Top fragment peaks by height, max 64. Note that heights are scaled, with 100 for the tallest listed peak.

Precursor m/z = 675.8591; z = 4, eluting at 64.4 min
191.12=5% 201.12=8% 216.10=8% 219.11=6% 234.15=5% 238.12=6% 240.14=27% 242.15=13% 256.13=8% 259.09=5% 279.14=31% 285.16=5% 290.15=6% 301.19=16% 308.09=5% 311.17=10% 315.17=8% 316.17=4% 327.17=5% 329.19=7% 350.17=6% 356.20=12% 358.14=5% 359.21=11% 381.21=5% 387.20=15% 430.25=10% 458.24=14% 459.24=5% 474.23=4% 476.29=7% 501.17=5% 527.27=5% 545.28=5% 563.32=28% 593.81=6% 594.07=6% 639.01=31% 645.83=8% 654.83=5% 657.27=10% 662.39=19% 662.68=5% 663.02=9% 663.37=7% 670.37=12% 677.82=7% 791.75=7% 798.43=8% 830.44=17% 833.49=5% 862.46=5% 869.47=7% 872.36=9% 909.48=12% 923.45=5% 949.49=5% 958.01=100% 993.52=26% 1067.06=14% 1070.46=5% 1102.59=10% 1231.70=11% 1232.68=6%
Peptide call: VAASPAAFAPSAPRPPSGQAAQGTHSIR, probability 90%
Mods: none
Chemical formula: C117H186N38O36
Monoisotopic mass: 2699.3892 Da
Mass error: +6.7 ppm
Matched intensity: 57%
Cleavages seen: 10 of 27
From protein: Putative alpha-macroglobulin (A0A4D5RM39)
Taxon: Ixodes scapularis
Neutral mass: 2699.407 Da
Marked peaks:
- 958.01: y19 2+
- 639.01: y19 3+
- 240.14: internal PAA
- 993.52: y20 2+
- 830.44: y16 2+
- 301.19: a4
- 387.20: internal PAAF
- 1067.06: y21 2+
- 458.24: internal PAAFA
- 242.15: b3
- 670.37: y6
- 909.48: y18 2+
- 311.17: b4-H2O
- 663.02: y20 3+ 13C
- 256.13: internal ASP
- 201.12: internal SI
- 798.43: y7
- 329.19: b4
- 869.47: y8
- 290.15: internal AAF
- 219.11: internal AF
- 238.12: internal ASP-H2O
- 662.68: y20 3+
- 949.49: y19-NH3 2+
- 327.17: internal AASP
- 191.12: internal AF-CO
- 316.17: internal FAP

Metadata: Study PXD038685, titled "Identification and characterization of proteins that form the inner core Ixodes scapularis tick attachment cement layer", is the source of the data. The study covers Ixodes scapularis and Oryctolagus cuniculus. Sample conditions: extract: urea protein extract, trypsin digest. Protease used: trypsin. Measured on Q Exactive HF.